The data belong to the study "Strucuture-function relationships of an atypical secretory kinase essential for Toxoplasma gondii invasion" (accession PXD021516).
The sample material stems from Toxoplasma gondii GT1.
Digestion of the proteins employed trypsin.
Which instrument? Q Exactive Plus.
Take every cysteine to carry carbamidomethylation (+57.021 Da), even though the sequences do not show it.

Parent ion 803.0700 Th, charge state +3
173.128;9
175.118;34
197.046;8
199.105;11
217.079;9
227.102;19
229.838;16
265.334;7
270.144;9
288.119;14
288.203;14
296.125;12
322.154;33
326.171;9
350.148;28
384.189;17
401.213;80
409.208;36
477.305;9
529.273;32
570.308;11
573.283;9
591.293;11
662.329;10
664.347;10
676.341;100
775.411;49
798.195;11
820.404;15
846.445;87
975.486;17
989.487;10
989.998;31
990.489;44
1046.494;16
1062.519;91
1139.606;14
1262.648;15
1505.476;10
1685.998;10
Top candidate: WYLQAGTPEVTVSEAVFQPER
Confidence in the match: 0.99
Bond coverage: 14 of 20
Source protein: Putative aminopeptidase N (TGGT1_224350A, S7WBR7)
Residues the ladder does not order: W1-Y2, L3-Q4, G6-T7, P8-E9, T11-V12, P19-E20
Ions assigned: y5 at 676.34 | y9 at 1062.52 | y7 at 846.45 | y3 at 401.21 | y6 at 775.41 | y1 at 175.12 | a2 at 322.15 | y4 at 529.27 | b2 at 350.15 | PE internal at 227.10 | y3-17 at 384.19 | y8 at 975.49 | b9 at 1046.49 | b7 at 820.40 | y11 at 1262.65 | SEA internal at 288.12 | b4 at 591.29 | TP internal at 199.11 | b5 at 662.33 | b4-18 at 573.28 | PEV internal at 326.17